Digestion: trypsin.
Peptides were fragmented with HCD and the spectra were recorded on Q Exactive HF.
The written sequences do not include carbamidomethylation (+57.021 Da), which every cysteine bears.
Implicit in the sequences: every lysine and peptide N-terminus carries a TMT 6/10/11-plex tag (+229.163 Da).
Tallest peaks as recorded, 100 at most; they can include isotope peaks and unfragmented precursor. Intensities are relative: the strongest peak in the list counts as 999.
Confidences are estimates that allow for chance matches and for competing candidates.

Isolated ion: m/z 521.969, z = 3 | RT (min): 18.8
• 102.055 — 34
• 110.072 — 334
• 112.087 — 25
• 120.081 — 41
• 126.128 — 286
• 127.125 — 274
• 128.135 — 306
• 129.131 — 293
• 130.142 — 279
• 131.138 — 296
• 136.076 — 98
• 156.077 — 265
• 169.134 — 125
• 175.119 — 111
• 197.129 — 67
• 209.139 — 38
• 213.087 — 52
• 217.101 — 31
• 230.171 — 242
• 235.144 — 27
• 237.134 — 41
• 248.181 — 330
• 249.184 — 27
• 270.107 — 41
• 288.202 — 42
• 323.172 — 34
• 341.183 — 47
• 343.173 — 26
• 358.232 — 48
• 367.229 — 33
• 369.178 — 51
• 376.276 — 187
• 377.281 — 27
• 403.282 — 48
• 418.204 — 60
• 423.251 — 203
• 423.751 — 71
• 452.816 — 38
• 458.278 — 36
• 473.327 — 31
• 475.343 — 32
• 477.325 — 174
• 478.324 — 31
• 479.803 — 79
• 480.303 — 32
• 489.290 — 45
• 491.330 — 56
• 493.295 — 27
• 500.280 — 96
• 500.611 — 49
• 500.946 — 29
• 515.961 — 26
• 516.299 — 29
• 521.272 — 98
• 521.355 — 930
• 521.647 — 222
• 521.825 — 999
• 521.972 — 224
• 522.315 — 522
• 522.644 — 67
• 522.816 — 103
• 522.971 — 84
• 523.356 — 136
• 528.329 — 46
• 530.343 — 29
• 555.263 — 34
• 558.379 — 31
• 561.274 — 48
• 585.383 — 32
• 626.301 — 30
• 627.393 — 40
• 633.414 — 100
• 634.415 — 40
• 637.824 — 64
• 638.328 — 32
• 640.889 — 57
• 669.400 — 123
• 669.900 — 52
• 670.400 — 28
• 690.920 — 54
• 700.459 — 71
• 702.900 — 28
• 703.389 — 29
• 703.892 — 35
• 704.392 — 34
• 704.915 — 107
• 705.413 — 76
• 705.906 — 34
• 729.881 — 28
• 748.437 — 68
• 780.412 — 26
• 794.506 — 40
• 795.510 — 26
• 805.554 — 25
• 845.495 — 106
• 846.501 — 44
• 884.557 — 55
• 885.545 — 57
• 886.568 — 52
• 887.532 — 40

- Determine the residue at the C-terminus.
  Histidine (H).

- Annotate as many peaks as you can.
  y1 +H (156.077) | b4++ (479.803) | b5++ +P (528.329) | b7++ +PQ (640.889) | b8++ +G (669.400) | b9++ +A (704.915) | precursor-H2O+++ (515.961) | precursor+++ (521.972) | internal-PPQ (323.172) | imm. E (102.055) | imm. H (110.072) | tag ion (230.171) | reporter (126.128) | reporter (127.125) | reporter (128.135) | reporter (129.131) | reporter (130.142) | reporter (131.138) | b4++ isotope (480.303) | precursor-H2O+++ isotope (516.299) | b8++ isotope (669.900) | b8++ 2nd isotope (670.400) | b9++ isotope (705.413)

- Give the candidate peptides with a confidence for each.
  ELKEPPQGAH (firm)